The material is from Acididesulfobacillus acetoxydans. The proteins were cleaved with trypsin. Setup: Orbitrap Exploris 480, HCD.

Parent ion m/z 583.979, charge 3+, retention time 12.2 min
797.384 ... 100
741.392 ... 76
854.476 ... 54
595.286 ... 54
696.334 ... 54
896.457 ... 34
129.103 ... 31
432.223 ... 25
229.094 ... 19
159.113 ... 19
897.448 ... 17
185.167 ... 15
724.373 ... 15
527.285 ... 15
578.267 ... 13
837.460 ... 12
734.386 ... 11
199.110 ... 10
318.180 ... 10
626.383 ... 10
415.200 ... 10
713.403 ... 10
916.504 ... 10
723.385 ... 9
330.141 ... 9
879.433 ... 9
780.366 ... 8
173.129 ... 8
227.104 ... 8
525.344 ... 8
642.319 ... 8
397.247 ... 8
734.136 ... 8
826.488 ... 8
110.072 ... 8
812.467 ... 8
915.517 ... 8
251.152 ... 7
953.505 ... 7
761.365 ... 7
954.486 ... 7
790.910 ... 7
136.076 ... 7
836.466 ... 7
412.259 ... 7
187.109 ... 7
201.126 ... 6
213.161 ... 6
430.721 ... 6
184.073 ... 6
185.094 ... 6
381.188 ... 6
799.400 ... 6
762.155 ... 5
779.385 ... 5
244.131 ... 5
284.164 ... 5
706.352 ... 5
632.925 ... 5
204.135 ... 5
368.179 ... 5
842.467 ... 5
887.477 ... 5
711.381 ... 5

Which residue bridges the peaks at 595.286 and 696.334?
The gap amounts to 101.048; the matching residue is threonine (T) at residue mass 101.048.

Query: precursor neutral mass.
With 1.00728 as the proton mass, (m/z − 1.00728) × 3 = 1748.915 Da.

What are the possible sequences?
NNTKPSVIVTTYNNGK
Match confidence: 99%
Other contenders: none

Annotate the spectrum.
y1-18 at 129.103; imm. Y at 136.076; internal VT-28 at 173.129; internal PS at 185.094; internal VI-28 at 185.167; y2-17 at 187.109; internal VT at 201.126; y2 at 204.135; internal VI at 213.161; b2 at 229.094; internal PSV at 284.164; y3 at 318.180; b3 at 330.141; internal PSVI at 397.247; internal KPSV at 412.259; y4-17 at 415.200; y4 at 432.223; y5 at 595.286; b6 at 642.319; y6 at 696.334; b7-18 at 723.385; b7-17 at 724.373; b7 at 741.392; y7 at 797.384; b8-18 at 836.466; b8 at 854.476; y8-17 at 879.433; y8 at 896.457

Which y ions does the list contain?
y2, y3, y4, y5, y6, y7 and y8.

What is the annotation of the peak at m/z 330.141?
What appears at m/z 330.141 is b3, namely the first 3 residues (NNT), charge 1+.

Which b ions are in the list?
b2, b3, b6, b7 and b8.